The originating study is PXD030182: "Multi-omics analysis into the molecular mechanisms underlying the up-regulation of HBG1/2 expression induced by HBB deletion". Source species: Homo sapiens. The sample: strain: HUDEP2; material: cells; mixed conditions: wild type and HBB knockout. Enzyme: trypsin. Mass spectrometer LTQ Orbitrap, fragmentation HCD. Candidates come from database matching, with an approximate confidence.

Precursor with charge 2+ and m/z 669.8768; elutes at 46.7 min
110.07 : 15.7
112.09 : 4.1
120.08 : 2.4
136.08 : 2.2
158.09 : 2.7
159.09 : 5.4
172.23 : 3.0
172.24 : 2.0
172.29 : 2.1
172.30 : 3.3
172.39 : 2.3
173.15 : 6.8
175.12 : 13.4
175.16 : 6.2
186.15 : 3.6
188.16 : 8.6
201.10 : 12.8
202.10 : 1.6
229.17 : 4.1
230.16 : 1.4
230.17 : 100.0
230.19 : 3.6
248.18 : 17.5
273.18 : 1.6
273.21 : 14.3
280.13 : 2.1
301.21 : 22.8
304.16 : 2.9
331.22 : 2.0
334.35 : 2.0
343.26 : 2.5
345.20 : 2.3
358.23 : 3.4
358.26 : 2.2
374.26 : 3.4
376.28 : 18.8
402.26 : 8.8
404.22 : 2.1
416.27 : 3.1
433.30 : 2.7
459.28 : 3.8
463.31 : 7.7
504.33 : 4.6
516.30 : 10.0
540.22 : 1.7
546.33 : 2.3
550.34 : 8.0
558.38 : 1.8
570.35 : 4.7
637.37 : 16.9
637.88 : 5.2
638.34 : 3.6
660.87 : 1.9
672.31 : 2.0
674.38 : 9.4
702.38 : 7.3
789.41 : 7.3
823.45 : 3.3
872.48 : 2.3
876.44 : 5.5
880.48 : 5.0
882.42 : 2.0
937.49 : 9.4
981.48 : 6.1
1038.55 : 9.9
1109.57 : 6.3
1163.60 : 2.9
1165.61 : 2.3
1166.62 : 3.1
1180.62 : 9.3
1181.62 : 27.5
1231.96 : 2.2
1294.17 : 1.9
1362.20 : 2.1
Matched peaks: 376.28 [y1 +K[TMT6plex]] | 463.31 [y2 +S] | 550.34 [y3 +S] | 637.37 [y4 +S] | 823.45 [y5 +W] | 880.48 [y6 +G] | 937.49 [y7 +G] | 1038.55 [y8 +T] | 301.21 [b1 +[TMT6plex]-A] | 402.26 [b2 +T] | 459.28 [b3 +G] | 516.30 [b4 +G] | 702.38 [b5 +W] | 789.41 [b6 +S] | 876.44 [b7 +S] | 358.26 [y1-H2O] | 273.21 [a1] | 374.26 [a2] | 674.38 [a5] | 660.87 [parent-H2O++] | 159.09 [imm(W)] | 230.17 [tag ion]
Proposed sequence: [TMT6plex]-ATGGWSSSK[TMT6plex] [high, 99%]
Precursor error: +3.4 ppm; Share of listed intensity explained: 54%; Cleavages seen: 8 of 8; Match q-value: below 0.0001; From protein: Bromo adjacent homology domain-containing 1 protein (BAHD1, Q8TBE0); Precursor neutral mass: 1337.739 Da; Order taken from the database: none